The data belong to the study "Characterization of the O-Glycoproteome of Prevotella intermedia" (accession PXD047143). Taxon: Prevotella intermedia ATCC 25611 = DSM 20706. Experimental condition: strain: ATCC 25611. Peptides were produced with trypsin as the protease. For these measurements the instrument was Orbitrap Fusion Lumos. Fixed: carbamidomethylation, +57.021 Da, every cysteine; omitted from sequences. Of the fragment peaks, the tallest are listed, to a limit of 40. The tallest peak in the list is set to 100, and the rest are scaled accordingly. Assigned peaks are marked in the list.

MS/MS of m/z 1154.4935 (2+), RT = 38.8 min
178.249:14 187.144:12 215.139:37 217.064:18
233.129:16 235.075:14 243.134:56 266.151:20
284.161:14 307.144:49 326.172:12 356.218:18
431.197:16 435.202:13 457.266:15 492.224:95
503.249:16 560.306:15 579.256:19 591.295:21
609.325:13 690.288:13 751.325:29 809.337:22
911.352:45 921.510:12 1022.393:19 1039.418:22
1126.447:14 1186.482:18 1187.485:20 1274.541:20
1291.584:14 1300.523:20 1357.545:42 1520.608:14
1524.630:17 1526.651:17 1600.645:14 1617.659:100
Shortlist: not identified
Observed mass: 2306.972 Da